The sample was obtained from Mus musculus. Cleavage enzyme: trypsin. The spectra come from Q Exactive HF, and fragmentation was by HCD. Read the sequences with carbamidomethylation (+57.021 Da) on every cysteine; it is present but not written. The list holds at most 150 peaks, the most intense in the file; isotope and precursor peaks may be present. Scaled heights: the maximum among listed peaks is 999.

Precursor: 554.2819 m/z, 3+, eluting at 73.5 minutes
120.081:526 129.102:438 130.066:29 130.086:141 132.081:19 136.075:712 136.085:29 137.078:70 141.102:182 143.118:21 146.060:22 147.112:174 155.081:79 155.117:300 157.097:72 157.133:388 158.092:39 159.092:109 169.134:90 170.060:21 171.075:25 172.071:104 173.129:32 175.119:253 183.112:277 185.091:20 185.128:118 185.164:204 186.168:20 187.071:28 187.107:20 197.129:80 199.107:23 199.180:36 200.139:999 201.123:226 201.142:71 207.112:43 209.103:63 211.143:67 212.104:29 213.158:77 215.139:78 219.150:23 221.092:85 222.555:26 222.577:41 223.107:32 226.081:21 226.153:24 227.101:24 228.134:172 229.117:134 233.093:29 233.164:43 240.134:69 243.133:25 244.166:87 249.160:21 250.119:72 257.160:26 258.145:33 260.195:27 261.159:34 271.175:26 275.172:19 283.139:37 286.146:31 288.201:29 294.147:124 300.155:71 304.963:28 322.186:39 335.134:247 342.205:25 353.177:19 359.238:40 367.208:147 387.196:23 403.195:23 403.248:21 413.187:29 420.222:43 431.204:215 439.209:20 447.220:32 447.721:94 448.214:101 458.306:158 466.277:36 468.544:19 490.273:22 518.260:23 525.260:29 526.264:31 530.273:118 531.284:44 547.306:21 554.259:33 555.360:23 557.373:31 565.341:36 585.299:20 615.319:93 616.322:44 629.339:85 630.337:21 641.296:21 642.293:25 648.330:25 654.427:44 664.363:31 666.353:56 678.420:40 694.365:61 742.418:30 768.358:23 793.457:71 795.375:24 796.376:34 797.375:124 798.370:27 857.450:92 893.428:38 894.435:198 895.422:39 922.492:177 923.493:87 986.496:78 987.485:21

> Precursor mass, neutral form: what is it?
The calculation (m/z − 1.00728) × 3 returns 1659.824 Da.

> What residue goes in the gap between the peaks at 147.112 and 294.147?
They sit 147.035 apart, and that matches methionine (M) with oxidation (residue mass 147.035).

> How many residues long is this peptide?
14 residues.

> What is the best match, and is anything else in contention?
NIYGNIEDLVVHM(ox)K - 99%

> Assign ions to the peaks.
147.112 -> y1 | 294.147 -> y2 | 431.204 -> y3 | 530.273 -> y4 | 629.339 -> y5 | 742.418 -> y6 | 857.450 -> y7 | 986.496 -> y8 | 228.134 -> b2 | 448.214 -> b4 | 129.102 -> y1-H2O | 130.086 -> y1-NH3 | 367.208 -> y3-CH4SO | 466.277 -> y4-CH4SO | 565.341 -> y5-CH4SO | 793.457 -> y7-CH4SO | 420.222 -> y7-H2O^2 | 922.492 -> y8-CH4SO | 200.139 -> a2 | 335.134 -> internal YGN | 136.075 -> imm. Y | 137.078 -> imm. Y iso1 | 201.142 -> a2 iso1 | 630.337 -> y5 iso1 | 923.493 -> y8-CH4SO iso1

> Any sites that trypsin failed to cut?
None present.

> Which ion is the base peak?
The peak at m/z 200.139 is a2: the first 2 residues (NI), charge 1+, minus CO.